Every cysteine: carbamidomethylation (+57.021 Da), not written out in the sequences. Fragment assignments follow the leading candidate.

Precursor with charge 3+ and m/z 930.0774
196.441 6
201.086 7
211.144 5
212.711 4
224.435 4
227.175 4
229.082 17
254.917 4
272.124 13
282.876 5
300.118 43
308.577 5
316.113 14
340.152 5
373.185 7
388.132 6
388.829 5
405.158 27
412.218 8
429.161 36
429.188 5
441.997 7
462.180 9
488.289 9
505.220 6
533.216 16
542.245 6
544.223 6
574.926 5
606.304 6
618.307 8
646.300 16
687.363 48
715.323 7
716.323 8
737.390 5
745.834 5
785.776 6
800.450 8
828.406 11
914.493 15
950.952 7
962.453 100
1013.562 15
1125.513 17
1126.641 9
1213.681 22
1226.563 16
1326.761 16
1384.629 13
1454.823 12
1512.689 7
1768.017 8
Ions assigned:
  201.086 a2
  229.082 b2
  272.124 a3
  300.118 b3
  316.113 internal-DAE
  429.161 b4
  542.245 b5
  606.304 y5
  962.453 y8
  1125.513 y9
  1226.563 y10
  1384.629 y12
  1512.689 y14
Peptide candidates: {"(ac)-ADAELDFQTGDAGASATYPMQCSALR": "strong, 90%"}
Formula: C116H178N32O44S2
Monoisotopic mass: 2787.2116 Da
Mass error: -0.4 ppm
Backbone bonds with an ion: 10 of 25
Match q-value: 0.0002
Organism: Sparus aurata
Measured neutral mass: 2787.210 Da
Stretches of unproven order: A1-D2, D6-A12, G13-A14, S15-A16, P19-Q21, C22-R26
Probably co-isolated: CPFGALSIVNLPSNLEK, charge 2, m/z 929.99; its peaks: b3 405.158, b4 462.180, b5 533.216, b6 646.300, y6 687.363, y7 800.450, y8 914.493, y9 1013.562, y10 1126.641, y11 1213.681, y12 1326.761, y14 1454.823

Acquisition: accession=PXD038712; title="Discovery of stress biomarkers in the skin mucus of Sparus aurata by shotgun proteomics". The biological source of the sample is Sparus aurata. Sample conditions: material: skin mucus; treatment: hypoxia. Digestion protease: trypsin. Acquisition instrument: Q Exactive.